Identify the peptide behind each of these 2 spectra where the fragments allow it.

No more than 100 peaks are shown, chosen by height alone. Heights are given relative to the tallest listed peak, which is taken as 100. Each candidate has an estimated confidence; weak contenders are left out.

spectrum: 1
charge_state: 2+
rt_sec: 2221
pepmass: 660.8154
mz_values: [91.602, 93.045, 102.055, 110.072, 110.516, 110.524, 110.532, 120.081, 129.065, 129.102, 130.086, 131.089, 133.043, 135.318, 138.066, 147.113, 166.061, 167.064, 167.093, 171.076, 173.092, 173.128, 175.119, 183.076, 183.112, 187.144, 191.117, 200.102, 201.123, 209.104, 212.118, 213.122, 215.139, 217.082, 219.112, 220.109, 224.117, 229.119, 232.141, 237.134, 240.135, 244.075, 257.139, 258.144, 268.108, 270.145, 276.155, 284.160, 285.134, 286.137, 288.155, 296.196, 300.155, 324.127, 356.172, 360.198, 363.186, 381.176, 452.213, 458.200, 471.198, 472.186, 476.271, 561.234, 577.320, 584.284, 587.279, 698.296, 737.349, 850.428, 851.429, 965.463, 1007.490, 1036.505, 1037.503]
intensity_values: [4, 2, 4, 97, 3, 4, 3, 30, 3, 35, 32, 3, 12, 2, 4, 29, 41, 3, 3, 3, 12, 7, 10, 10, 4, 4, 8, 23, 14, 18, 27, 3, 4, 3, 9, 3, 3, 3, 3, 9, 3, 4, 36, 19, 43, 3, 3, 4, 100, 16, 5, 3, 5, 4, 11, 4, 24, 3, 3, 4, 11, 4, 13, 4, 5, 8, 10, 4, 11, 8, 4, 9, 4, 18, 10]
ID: FHADIC(cam)TLSEK
Confidence: almost certain, 99%
Ions assigned:
102.055 → Imm-E
110.072 → Imm-H
120.081 → Imm-F
129.102 → y1-H2O
130.086 → y1-NH3
131.089 → y1-NH3 isotope
133.043 → Imm-C(cam)
147.113 → y1
173.128 → int(LS-CO)
183.112 → int(LS-H2O)
187.144 → int(TL-CO)
201.123 → int(LS)
209.104 → int(HA)
215.139 → int(TL)
217.082 → int(SE)
229.119 → int(DI)
257.139 → a2
258.144 → y2-H2O
276.155 → y2
285.134 → b2
286.137 → b2 isotope
300.155 → int(ADI)
324.127 → int(HAD)
356.172 → b3
363.186 → y3
471.198 → b4
476.271 → y4
577.320 → y5
584.284 → b5
587.279 → y10^2
737.349 → y6
850.428 → y7
851.429 → y7 isotope
965.463 → y8
1036.505 → y9
1037.503 → y9 isotope

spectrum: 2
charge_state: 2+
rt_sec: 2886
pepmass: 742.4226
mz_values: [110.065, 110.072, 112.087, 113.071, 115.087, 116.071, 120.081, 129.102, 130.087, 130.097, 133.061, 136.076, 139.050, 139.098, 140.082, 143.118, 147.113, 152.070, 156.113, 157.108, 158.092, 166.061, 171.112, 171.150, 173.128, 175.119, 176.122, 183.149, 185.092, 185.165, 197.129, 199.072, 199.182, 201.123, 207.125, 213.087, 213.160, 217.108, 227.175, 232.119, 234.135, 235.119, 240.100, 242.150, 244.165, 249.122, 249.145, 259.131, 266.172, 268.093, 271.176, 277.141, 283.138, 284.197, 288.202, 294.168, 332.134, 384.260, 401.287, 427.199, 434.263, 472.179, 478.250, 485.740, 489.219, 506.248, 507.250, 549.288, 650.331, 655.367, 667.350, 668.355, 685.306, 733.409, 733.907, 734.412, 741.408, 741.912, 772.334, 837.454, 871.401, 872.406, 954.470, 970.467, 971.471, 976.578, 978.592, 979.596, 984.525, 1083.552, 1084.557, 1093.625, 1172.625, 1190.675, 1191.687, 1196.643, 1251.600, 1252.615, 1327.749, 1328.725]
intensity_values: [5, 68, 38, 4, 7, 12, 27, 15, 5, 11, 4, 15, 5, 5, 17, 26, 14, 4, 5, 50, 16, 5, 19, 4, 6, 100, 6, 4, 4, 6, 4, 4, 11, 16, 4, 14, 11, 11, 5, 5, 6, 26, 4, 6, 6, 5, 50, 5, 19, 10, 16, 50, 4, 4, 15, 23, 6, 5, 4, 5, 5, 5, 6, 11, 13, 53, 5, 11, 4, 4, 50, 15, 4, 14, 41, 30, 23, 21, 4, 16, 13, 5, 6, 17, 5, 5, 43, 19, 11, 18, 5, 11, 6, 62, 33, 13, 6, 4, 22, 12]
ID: no reliable match

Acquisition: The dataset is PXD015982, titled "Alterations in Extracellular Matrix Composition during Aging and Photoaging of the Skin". organism=Homo sapiens. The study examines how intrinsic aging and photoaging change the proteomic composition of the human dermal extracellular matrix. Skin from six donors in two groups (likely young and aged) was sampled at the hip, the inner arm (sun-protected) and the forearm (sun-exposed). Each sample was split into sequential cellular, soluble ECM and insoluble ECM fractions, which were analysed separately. Cleavage enzyme: trypsin. The instrument in this experiment was LTQ Orbitrap Velos.